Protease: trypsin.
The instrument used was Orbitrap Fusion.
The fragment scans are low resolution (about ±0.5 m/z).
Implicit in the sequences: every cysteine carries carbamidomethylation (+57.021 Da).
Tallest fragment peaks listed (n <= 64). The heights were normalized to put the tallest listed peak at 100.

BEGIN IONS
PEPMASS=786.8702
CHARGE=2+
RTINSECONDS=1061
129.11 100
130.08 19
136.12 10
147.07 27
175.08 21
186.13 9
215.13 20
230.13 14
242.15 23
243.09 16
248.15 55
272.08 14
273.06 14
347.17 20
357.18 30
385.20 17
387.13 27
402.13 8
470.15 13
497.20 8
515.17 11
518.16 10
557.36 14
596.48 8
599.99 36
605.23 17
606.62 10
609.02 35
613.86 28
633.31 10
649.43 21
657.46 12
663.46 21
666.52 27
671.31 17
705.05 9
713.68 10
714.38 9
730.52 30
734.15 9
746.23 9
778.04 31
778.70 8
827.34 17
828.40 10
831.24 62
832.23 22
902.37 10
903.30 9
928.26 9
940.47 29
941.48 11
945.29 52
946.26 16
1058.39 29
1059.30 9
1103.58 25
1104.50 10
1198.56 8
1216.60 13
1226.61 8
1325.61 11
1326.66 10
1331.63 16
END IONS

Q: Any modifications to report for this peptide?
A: None to report.

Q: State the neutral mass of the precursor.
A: The calculation (m/z − 1.00728) × 2 returns 1571.726 Da.

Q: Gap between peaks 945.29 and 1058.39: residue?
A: The gap equals 113.10 and corresponds to leucine or isoleucine (L/I), which has a residue mass of 113.08.

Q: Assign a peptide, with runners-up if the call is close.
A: LESGQINPESMPDR (confident, 99%)

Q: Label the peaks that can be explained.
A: 831.24: y7, 945.29: y8, 778.04: parent-18^2, 730.52: y13^2, 1058.39: y9, 387.13: y3 or b4, 832.23: y7 13C, 175.08: y1, 215.13: a2, 605.23: y5, 243.09: b2, 946.26: y8 13C, 273.06: y2-17, 272.08: y2-18, 515.17: b5, 518.16: y4, 1059.30: y9 13C, 734.15: y6, 928.26: y8-17, 497.20: b5-18

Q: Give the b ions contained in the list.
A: b2 and b5.